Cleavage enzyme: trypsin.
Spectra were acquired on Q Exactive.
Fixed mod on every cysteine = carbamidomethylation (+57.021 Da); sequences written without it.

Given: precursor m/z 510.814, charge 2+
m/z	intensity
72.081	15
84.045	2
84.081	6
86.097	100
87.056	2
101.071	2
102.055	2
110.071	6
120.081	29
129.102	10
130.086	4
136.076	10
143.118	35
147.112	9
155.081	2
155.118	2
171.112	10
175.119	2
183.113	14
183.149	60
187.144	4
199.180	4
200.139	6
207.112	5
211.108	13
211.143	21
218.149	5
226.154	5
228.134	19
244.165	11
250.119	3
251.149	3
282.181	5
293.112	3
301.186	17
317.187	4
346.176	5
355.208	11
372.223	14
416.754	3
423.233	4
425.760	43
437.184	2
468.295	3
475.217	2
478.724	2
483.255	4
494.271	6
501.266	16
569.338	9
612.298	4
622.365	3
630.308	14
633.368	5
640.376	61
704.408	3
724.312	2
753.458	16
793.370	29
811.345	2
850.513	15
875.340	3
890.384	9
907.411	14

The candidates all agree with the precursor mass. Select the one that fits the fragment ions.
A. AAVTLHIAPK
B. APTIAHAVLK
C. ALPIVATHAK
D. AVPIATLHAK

Answer: D
Matching the b and y ions to the spectrum gives 2 for A, 1 for B, 4 for C and 10 for D.

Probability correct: 0.99
Peak assignments: 147.112 y1, 218.149 y2, 355.208 y3, 468.295 y4, 569.338 y5, 640.376 y6, 753.458 y7, 850.513 y8, 425.760 y8^2, 171.112 b2, 129.102 y1-H2O, 130.086 y1-NH3, 200.139 y2-H2O, 622.365 y6-H2O, 416.754 y8-H2O^2, 143.118 a2, 183.149 int PI-CO, 211.143 int PI, 251.149 int LH, 282.181 int PIA, 423.233 int ATLH, 633.368 int PIATLH, 72.081 immonium V, 84.081 immonium K-NH3, 86.097 immonium L/I, 110.071 immonium H
Probable second peptide in the scan: LNYEEAGPK/2 at m/z 510.75, with 228.134 b2, 244.165 y2, 301.186 y3, 372.223 y4, 501.266 y5, 630.308 y6, 793.370 y7, 907.411 y8